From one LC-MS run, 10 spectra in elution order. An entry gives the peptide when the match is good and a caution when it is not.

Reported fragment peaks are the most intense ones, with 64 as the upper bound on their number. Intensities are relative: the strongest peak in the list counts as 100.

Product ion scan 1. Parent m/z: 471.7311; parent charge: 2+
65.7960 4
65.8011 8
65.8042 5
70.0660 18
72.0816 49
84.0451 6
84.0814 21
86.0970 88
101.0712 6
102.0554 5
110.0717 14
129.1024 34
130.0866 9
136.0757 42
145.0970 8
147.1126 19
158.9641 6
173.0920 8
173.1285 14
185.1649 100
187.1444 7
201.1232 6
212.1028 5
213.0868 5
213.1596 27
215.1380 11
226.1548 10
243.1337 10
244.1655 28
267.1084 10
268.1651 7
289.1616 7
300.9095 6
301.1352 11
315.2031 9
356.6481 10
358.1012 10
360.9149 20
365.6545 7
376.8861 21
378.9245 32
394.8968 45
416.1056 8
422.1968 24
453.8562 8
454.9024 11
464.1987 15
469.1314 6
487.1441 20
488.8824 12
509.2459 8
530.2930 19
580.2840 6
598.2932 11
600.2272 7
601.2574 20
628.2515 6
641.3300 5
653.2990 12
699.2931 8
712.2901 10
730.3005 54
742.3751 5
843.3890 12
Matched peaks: 147.1126 y1; 244.1655 y2; 315.2031 y3; 464.1987 y4; 601.2574 y5; 301.1352 y5^2; 730.3005 y6; 365.6545 y6^2; 843.3890 y7; 422.1968 y7^2; 213.1596 b2; 628.2515 b5; 699.2931 b6; 129.1024 y1-18; 130.0866 y1-17; 226.1548 y2-18; 712.2901 y6-18; 356.6481 y6-18^2; 185.1649 a2; 215.1380 int IE-28; 243.1337 int IE; 267.1084 int EH; 358.1012 int HC[+45.9877]A; 416.1056 int EHC[+45.9877]; 487.1441 int EHC[+45.9877]A; 70.0660 P immonium; 72.0816 V immonium; 84.0451 E-18 immonium; 84.0814 K-17 immonium; 86.0970 L/I immonium; 102.0554 E immonium; 110.0717 H immonium
Best hit: VIEHC[+45.9877]APK, probability 90%

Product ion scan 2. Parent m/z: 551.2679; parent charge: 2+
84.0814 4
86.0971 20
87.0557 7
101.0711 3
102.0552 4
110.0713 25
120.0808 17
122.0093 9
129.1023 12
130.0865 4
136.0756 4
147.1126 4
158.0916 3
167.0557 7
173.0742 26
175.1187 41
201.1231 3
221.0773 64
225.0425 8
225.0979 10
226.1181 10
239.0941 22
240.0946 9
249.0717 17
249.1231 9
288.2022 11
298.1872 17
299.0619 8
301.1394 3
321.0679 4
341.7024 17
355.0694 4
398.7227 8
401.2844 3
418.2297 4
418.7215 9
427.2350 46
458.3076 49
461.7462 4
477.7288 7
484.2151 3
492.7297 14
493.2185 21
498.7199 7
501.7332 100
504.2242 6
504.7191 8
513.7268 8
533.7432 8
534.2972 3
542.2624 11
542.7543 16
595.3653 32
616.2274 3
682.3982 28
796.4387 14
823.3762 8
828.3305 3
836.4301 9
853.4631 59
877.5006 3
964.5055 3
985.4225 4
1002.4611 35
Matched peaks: 175.1187 y1; 288.2022 y2; 401.2844 y3; 458.3076 y4; 595.3653 y5; 298.1872 y5^2; 682.3982 y6; 341.7024 y6^2; 796.4387 y7; 398.7227 y7^2; 853.4631 y8; 427.2350 y8^2; 1002.4611 y9; 501.7332 y9^2; 249.0717 b2; 158.0916 y1-17; 836.4301 y8-17; 418.2297 y8-18^2; 418.7215 y8-17^2; 492.7297 y9-18^2; 493.2185 y9-17^2; 221.0773 a2; 542.2624 prec-18^2; 542.7543 prec-17^2; 225.0979 int SH; 321.0679 int C[+45.9877]GN; 86.0971 L/I immonium; 87.0557 N immonium; 110.0713 H immonium
Best hit: VC[+45.9877]GNSHGLIR, probability 90%

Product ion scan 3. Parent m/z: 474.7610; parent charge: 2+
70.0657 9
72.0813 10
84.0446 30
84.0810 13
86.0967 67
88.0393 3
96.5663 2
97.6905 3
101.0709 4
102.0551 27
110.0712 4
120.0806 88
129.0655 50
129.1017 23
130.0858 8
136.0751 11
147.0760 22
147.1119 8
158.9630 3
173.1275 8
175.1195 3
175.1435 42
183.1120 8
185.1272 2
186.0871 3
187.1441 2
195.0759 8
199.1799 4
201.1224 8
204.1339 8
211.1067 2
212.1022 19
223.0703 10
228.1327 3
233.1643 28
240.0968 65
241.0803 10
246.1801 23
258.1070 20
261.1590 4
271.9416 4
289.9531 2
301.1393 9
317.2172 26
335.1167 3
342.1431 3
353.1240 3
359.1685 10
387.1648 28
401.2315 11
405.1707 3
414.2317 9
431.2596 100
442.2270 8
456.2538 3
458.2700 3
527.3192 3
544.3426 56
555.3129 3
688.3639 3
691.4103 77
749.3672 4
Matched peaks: 147.1119 y1; 431.2596 y4; 544.3426 y5; 691.4103 y6; 258.1070 b2; 405.1707 b3; 688.3639 b6; 129.1017 y1-18; 130.0858 y1-17; 414.2317 y4-17; 527.3192 y5-17; 240.0968 b2-18; 241.0803 b2-17; 387.1648 b3-18; 101.0709 a1; 228.1327 int IN; 233.1643 int FL-28; 261.1590 int FL; 84.0446 E-18 immonium; 84.0810 K-17 immonium; 86.0967 L/I immonium; 102.0551 E immonium; 120.0806 F immonium
Best hit: QEFLGINK, probability 45%

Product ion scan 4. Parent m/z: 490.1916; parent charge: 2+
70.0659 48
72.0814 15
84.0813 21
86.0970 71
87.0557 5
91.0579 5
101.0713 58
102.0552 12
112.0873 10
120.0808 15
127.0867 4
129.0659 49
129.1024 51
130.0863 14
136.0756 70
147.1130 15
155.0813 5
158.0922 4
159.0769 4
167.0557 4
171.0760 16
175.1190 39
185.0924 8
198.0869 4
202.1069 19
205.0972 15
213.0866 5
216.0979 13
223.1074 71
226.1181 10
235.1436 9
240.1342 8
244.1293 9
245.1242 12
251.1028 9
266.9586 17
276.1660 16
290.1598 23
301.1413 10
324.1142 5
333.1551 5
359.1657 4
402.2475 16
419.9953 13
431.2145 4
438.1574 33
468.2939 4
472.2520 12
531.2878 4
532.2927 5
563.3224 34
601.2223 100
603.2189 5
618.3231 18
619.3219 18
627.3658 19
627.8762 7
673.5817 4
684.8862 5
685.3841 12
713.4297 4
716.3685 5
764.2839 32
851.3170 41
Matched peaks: 175.1190 y1; 324.1142 y2; 438.1574 y3; 601.2223 y4; 764.2839 y5; 851.3170 y6; 129.0659 b2; 216.0979 b3; 158.0922 y1-17; 198.0869 b3-18; 101.0713 a2; 87.0557 N immonium; 112.0873 R-17 immonium; 136.0756 Y immonium
Best hit: GASYYNC[+45.9877]R, probability 90%

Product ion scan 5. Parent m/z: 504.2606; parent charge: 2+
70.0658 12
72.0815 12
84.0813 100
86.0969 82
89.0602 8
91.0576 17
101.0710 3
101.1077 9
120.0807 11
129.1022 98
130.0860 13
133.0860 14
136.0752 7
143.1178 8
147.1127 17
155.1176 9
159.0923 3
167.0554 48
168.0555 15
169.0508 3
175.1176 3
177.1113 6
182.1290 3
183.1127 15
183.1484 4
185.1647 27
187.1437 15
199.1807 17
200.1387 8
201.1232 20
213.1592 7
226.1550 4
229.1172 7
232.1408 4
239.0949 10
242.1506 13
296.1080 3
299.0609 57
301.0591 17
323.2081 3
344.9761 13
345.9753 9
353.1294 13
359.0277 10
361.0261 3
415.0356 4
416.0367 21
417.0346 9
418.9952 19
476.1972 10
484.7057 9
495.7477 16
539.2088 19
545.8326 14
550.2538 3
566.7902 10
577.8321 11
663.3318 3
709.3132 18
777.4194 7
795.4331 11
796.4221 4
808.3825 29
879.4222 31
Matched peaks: 147.1127 y1; 296.1080 y2; 353.1294 y3; 539.2088 y4; 709.3132 y6; 808.3825 y7; 879.4222 y8; 200.1387 b2; 129.1022 y1-18; 130.0860 y1-17; 182.1290 b2-18; 183.1127 b2-17; 226.1550 b5-18^2; 101.1077 a1; 495.7477 prec-17^2; 72.0815 V immonium; 84.0813 K-17 immonium; 86.0969 L/I immonium; 159.0923 W immonium
Best hit: KAVGIWGC[+45.9877]K, probability 90%

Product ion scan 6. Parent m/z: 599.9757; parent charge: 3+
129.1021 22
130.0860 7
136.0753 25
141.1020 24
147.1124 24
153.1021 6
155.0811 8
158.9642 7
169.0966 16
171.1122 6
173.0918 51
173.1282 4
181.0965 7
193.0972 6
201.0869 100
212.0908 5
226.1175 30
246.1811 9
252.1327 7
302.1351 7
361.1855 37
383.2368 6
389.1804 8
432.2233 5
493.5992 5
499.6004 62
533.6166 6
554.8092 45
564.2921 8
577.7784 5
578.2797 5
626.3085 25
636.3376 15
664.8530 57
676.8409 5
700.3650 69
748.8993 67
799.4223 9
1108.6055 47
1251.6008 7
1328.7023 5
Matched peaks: 147.1124 y1; 246.1811 y2; 383.2368 y3; 1108.6055 y9; 554.8092 y9^2; 636.3376 y10^2; 1328.7023 y11; 664.8530 y11^2; 700.3650 y12^2; 748.8993 y13^2; 499.6004 y13^3; 799.4223 y14^2; 201.0869 b2; 302.1351 b3; 129.1021 y1-18; 130.0860 y1-17; 173.0918 a2; 141.1020 int PA-28; 169.0966 int PA; 226.1175 int PAG; 389.1804 int PAGY; 136.0753 Y immonium
Best hit: AETPAGYPC[+45.9877]IRPIHVK, probability 90%

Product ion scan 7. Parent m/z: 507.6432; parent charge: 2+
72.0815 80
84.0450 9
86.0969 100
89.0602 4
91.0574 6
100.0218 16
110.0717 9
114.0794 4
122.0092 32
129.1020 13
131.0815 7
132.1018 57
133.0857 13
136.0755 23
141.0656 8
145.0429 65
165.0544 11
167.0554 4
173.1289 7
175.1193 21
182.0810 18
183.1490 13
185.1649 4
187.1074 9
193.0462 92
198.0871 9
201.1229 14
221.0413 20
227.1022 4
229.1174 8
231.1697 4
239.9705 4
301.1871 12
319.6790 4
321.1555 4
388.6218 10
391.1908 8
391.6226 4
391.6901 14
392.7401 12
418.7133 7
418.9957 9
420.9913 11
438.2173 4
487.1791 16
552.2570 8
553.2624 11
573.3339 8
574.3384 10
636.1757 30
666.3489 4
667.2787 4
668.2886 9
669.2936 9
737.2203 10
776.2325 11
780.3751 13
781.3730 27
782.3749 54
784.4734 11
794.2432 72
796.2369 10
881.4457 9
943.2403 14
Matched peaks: 175.1193 y1; 487.1791 y3; 636.1757 y4; 737.2203 y5; 794.2432 y6; 943.2403 y7; 221.0413 b2; 321.1555 y2-17; 776.2325 y6-18; 388.6218 y6-18^2; 193.0462 a2; 136.0755 Y immonium
Best hit: AC[+45.9877]GTC[+45.9877]C[+45.9877]YR, probability 90%

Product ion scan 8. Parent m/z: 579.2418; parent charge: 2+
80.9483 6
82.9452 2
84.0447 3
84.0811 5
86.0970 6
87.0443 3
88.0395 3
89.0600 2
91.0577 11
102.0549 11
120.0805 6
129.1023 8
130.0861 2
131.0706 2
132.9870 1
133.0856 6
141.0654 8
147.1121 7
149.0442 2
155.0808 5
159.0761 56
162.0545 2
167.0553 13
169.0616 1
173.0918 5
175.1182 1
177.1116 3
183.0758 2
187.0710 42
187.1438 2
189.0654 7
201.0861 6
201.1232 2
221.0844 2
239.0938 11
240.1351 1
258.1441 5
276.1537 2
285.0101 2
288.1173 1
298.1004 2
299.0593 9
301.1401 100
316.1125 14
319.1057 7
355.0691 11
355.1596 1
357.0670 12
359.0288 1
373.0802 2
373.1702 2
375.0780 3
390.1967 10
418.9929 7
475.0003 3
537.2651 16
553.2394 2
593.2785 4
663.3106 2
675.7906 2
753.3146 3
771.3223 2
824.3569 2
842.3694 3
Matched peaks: none made
Best hit: no reliable match

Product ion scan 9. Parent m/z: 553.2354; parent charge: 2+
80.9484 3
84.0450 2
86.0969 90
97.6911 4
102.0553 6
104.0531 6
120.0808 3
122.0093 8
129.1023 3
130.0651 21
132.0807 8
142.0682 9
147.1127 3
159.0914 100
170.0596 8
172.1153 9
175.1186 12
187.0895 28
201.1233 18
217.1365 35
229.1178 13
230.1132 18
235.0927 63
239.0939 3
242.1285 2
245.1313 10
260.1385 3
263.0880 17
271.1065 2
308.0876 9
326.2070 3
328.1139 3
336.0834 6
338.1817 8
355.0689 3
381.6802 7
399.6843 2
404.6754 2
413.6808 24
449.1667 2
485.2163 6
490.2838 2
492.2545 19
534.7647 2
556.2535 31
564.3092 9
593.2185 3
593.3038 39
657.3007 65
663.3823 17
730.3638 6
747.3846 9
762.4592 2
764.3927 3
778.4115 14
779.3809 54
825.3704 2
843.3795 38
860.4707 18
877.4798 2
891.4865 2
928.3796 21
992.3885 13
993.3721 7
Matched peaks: 175.1186 y1; 338.1817 y2; 485.2163 y3; 556.2535 y4; 657.3007 y5; 843.3795 y6; 263.0880 b2; 449.1667 b3; 492.2545 y4-64; 593.3038 y5-64; 779.3809 y6-64; 825.3704 y6-18; 413.6808 y6-17^2; 928.3796 y7-64; 235.0927 a2; 308.0876 int C[+45.9877]W-28; 336.0834 int C[+45.9877]W; 86.0969 L/I immonium; 104.0531 M immonium; 159.0914 W immonium
Best hit: LC[+45.9877]WTAM[+15.9949]YR, probability 90%

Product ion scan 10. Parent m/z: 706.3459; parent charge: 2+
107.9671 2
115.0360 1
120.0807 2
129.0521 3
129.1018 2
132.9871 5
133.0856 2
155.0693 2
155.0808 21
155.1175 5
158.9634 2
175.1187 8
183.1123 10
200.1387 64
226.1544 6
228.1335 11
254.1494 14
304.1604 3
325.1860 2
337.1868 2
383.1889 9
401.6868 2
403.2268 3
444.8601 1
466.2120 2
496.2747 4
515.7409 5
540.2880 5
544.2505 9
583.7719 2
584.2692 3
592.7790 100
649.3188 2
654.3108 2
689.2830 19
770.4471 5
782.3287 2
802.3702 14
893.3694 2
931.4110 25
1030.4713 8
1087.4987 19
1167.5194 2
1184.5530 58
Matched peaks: 175.1187 y1; 304.1604 y2; 403.2268 y3; 540.2880 y4; 689.2830 y5; 802.3702 y6; 401.6868 y6^2; 931.4110 y7; 466.2120 y7^2; 1030.4713 y8; 515.7409 y8^2; 1087.4987 y9; 544.2505 y9^2; 1184.5530 y10; 592.7790 y10^2; 649.3188 y11^2; 228.1335 b2; 325.1860 b3; 1167.5194 y10-17; 583.7719 y10-18^2; 584.2692 y10-17^2; 200.1387 a2; 155.0808 int PG; 254.1494 int PGV; 383.1889 int PGVE; 496.2747 int PGVEL
Best hit: NLPGVELC[+45.9877]HVER, probability 90%

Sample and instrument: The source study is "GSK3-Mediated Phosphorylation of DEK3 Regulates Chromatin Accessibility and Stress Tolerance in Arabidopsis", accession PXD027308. Sampled organism(s): Arabidopsis thaliana. Conditions of this sample: material: seedling nuclei; time: 10 days old; genotype: DEK3 T313A-GFP (phospho-null); treatment: GFP immunoprecipitation; extract: anti-GFP pull-down of cross-linked nuclear extract. The sample was digested using trypsin. Mass spectrometer Q Exactive, fragmentation HCD.